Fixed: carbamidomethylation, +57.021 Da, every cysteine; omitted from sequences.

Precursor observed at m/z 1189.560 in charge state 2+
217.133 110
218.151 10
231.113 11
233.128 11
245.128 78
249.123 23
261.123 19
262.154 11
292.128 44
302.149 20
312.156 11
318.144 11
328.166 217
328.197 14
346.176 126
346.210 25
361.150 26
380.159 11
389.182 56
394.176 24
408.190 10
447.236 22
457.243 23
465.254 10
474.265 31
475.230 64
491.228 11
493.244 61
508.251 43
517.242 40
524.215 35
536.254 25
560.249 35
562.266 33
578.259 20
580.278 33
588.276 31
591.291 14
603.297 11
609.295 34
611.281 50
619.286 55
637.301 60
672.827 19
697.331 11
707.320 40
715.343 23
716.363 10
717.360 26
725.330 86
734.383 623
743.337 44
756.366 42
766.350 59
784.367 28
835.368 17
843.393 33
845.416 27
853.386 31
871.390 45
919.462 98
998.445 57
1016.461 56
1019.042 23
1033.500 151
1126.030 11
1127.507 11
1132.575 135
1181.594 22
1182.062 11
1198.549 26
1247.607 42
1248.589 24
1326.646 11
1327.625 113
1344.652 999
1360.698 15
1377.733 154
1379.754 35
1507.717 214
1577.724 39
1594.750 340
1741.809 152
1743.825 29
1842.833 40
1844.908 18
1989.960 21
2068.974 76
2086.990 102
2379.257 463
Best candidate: AGYPFTFSYPDVNGQPYQQAK (prob. 99%)
Modified residues: none
Formula: C111H152N26O33
Intensity explained: 75%
Bond coverage: 16 of 20
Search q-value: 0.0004
Taxon: Nematostella vectensis
What each peak is:
m/z 218.151: y2
m/z 346.210: y3
m/z 474.265: y4
m/z 734.383: y6
m/z 919.462: y8
m/z 1033.500: y9
m/z 1132.575: y10
m/z 1247.607: y11
m/z 1344.652: y12
m/z 672.827: y12++
m/z 1507.717: y13
m/z 1594.750: y14
m/z 1842.833: y16
m/z 1989.960: y17
m/z 2086.990: y18
m/z 292.128: b3
m/z 389.182: b4
m/z 536.254: b5
m/z 637.301: b6
m/z 784.367: b7
m/z 871.390: b8
m/z 1741.809: b16
m/z 328.197: y3-H2O
m/z 457.243: y4-NH3
m/z 717.360: y6-NH3
m/z 845.416: y7-NH3
m/z 1326.646: y12-H2O
m/z 1577.724: y14-NH3
m/z 2068.974: y18-H2O
m/z 619.286: b6-H2O
m/z 766.350: b7-H2O
m/z 853.386: b8-H2O
m/z 1016.461: b9-H2O
m/z 1327.625: b12-H2O
m/z 217.133: int PF-CO
m/z 231.113: int FT-H2O
m/z 233.128: int YP-CO
m/z 245.128: int PF
m/z 249.123: int FT
m/z 261.123: int YP
m/z 312.156: int PDV
m/z 318.144: int GYP
m/z 328.166: int PFT-H2O
m/z 346.176: int PFT
m/z 408.190: int YPF
m/z 491.228: int YQQA
m/z 493.244: int PFTF
m/z 517.242: int QPYQ
m/z 580.278: int PFTFS
m/z 588.276: int PYQQA
m/z 611.281: int PDVNGQ
m/z 743.337: int PFTFSY

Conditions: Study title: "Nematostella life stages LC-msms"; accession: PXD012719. The material is from Nematostella vectensis. Protease: trypsin. Analysis was carried out on Q Exactive. These are deconvoluted peaks, so an ion of higher charge, the precursor included, can appear at its 1+ m/z.